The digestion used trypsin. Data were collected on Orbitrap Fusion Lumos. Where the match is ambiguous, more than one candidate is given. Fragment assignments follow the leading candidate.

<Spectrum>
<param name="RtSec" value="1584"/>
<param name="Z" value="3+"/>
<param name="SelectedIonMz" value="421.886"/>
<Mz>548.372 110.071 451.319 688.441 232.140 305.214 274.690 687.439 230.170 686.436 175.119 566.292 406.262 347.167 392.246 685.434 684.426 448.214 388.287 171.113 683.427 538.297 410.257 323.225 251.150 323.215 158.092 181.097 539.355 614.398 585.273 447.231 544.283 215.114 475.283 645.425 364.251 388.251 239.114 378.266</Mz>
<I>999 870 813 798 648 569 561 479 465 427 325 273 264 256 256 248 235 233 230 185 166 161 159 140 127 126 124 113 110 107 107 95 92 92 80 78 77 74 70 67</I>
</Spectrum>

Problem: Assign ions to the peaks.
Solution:
y1 +R: 175.119
y2 +G: 232.140
y3 +N[+0.9840]: 347.167
y4 +T: 448.214
y5 +H: 585.273
b1 +[+304.2071]-T: 406.262
b2 +C[+57.0215]: 566.292
y1-NH3: 158.092
y2-NH3: 215.114
a1: 378.266
a2: 538.297
imm. H: 110.071
cleaved tag: 305.214

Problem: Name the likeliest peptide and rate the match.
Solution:
* [+304.2071]-TC[+57.0215]IHTN[+0.9840]GR: 0.99

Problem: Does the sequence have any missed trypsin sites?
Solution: Zero missed sites.